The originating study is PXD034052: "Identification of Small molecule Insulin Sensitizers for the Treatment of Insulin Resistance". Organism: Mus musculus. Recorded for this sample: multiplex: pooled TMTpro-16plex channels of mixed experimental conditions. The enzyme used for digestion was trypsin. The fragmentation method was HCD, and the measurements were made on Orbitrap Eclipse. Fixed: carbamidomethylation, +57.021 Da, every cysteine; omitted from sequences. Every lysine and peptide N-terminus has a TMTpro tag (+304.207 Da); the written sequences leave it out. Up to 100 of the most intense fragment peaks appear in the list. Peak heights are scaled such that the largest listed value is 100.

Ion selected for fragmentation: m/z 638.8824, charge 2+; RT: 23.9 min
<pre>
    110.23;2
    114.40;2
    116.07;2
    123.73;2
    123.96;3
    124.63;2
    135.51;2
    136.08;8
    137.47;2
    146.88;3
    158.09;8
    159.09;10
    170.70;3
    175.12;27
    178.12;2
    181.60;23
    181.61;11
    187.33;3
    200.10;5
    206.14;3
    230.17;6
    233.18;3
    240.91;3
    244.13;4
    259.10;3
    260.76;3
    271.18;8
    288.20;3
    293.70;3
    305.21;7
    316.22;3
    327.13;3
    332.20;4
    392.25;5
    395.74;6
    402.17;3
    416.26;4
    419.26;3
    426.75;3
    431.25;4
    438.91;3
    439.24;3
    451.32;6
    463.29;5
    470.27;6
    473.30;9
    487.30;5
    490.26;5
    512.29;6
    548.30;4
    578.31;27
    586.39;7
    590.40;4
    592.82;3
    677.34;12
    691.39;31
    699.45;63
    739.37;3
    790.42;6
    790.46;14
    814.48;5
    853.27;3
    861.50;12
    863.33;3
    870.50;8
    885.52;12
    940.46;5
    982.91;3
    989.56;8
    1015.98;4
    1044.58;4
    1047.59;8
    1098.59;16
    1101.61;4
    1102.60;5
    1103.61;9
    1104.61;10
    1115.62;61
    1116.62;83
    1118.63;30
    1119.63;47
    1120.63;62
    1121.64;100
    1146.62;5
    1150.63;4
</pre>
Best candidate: SADLVAQLR
Posterior probability: 0.99
PTMs: only the fixed ones
Molecular formula: C49[13C]7H98N14[15N]2O17
Theoretical neutral mass: 1275.7471 Da
Backbone bonds with an ion: 8 of 8
From protein: T-complex protein 1 subunit beta (Cct2, P80314)
Protein positions: 458-466
Organism: Mus musculus
Specificity: one end was not made by the enzyme
Peak identities: y1-NH3 at 158.09; y1 at 175.12; y2-NH3 at 271.18; y2 at 288.20; intact tag at 305.21; b1 at 392.25; y3 at 416.26; b2 at 463.29; y4-NH3 at 470.27; y4 at 487.30; b3 at 578.31; b4 at 691.39; y6 at 699.45; b5 at 790.46; y7 at 814.48; b6 at 861.50; y8 at 885.52; b7 at 989.56